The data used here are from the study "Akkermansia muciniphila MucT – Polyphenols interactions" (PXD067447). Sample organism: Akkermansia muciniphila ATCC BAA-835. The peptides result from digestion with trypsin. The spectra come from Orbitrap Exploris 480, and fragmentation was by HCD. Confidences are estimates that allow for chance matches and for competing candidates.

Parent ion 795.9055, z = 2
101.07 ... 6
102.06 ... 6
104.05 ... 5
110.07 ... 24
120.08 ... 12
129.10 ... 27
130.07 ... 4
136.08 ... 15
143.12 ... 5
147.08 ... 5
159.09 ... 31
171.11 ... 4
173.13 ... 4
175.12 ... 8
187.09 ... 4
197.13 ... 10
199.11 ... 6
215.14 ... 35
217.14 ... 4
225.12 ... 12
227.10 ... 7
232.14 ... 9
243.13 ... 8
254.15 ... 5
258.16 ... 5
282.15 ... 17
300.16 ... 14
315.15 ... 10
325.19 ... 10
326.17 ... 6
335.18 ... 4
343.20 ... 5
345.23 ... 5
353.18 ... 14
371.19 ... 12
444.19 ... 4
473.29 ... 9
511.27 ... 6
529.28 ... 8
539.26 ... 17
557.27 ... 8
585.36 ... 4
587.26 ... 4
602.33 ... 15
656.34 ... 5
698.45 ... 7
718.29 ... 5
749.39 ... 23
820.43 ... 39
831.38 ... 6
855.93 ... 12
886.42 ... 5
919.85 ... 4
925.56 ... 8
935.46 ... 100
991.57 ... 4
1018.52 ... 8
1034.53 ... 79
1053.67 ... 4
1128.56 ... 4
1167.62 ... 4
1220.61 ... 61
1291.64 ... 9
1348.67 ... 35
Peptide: EIGAWVDAFEQLGR (fairly confident)
Elemental formula: C72H107N19O22 | Precursor mass error: +7.9 ppm | Matched intensity: 73% | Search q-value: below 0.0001 | Measured neutral mass: 1589.796 Da
Fragment ions:
mz,ion
935.46,y8
1034.53,y9
1220.61,y10
820.43,y7
215.14,a2
1348.67,y12
159.09,immonium W
749.39,y6
282.15,b3-H2O
539.26,b5-H2O
602.33,y5
353.18,b4-H2O
300.16,b3
225.12,b2-H2O
120.08,immonium F
371.19,b4
315.15,int GAW
473.29,y4
232.14,y2
1291.64,y11
243.13,b2
529.28,a5
557.27,b5
175.12,y1
101.07,immonium Q
102.06,a1
143.12,int IG-CO
345.23,y3
343.20,a4
656.34,b6
171.11,int IG